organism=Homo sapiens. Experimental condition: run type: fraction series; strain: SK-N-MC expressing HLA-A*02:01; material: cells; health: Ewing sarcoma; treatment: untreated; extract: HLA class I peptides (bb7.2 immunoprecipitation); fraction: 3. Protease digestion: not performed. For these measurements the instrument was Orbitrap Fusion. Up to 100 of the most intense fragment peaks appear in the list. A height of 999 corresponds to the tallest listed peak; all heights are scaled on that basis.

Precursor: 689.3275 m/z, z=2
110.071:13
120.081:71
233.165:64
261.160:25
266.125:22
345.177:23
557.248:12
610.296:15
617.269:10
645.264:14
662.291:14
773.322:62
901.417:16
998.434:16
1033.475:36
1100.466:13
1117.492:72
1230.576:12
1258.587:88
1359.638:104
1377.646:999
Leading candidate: FLSEYQHQPQT
Confidence in the match: very strong, 99%
Modified residues: none; Theoretical neutral mass: 1376.6361 Da; Precursor mass error: +3.2 ppm; Intensity explained: 86%; Protein match: Protein HEXIM1 (HEXIM1, O94992); Species: Homo sapiens
Peak labels: imm(H) (110.071) | imm(F) (120.081) | a2 (233.165) | b2 (261.160) | y3 (345.177) | YQHQ internal (557.248) | y5 (610.296) | y7 (901.417) | b8 (1033.475) | y9-NH3 (1100.466) | y9 (1117.492) | y10 (1230.576) | b10 (1258.587) | p (1377.646)